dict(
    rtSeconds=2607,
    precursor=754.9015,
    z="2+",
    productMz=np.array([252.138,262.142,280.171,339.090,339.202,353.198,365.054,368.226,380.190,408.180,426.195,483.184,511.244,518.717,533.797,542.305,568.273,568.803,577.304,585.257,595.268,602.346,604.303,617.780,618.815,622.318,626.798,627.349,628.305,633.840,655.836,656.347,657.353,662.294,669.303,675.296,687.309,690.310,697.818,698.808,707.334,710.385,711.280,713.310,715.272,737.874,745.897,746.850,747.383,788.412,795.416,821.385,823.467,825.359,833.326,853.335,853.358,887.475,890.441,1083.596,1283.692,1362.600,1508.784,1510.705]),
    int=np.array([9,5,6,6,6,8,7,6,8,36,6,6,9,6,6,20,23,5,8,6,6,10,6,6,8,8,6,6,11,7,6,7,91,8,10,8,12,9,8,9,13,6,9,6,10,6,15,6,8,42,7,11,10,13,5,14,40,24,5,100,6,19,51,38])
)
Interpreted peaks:
262.142 y2 +DK
602.346 y5 +QVL
788.412 y7 +GE
887.475 y8 +V
1083.596 y10 +PV
542.305 y10++
426.195 b4
622.318 b6 +PV
533.797 y10-NH3++
408.180 b4-H2O
604.303 b6-H2O
745.897 p-H2O++
1508.784 p
ID: EPAQPVVGEQVLDK
Certainty: good, 90%
Modified residues: none
Precursor mass error: +0.1 ppm
Matched intensity: 37%
Protein match: Protein 4.1 (EPB41L2, A0A3Q1LWK1)
Position in protein: 101-114
Taxon: Bos taurus
Observed mass: 1507.788 Da
Residues the ladder does not order: E1-Q4, P5-V6, G8-E9, Q10-L12, D13-K14

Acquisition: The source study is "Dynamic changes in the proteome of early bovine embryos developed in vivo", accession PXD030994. This sample is of Bos taurus origin. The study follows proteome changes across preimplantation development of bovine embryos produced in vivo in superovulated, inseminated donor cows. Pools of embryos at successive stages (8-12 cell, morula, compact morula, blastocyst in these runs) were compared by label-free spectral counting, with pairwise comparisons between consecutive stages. Sample details: strain: Holstein (donor dams); material: pooled embryos; setting: developed in vivo; time: 8-12 cell stage. The protease used was trypsin. Acquisition was done on timsTOF Pro.